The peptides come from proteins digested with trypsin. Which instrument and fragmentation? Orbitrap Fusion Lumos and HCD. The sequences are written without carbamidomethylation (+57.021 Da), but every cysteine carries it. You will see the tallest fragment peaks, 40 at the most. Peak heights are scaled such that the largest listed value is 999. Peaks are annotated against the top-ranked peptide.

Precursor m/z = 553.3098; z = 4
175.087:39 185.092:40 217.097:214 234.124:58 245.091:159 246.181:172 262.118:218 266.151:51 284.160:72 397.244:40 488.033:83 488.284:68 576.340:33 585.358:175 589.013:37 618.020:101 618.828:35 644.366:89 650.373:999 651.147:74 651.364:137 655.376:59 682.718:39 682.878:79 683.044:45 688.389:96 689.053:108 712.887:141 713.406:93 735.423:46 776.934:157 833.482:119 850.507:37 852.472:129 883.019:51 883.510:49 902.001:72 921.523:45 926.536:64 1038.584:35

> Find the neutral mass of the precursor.
Neutral mass: 2209.210 Da; formula: (m/z − 1.00728) × 4.

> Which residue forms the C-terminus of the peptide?
K, that is, lysine.

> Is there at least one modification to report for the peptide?
No, none.

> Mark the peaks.
185.092 -> internal-PS, 234.124 -> a2, 245.091 -> b2-NH3, 246.181 -> y2, 262.118 -> b2, 266.151 -> internal-PSV-H2O, 284.160 -> internal-PSV, 397.244 -> internal-PSVL, 488.033 -> y18++++, 488.284 -> y18++++ iso1, 576.340 -> y10++, 585.358 -> y5, 589.013 -> y16+++, 618.020 -> y17+++, 650.373 -> y18+++, 655.376 -> y12++, 688.389 -> y19+++, 712.887 -> y13++, 776.934 -> y14++, 833.482 -> y15++, 850.507 -> y7, 883.019 -> y16++, 926.536 -> y17++, 1038.584 -> y9

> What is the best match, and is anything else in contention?
- FNPSVLKDSALSTHKPIEVK	99%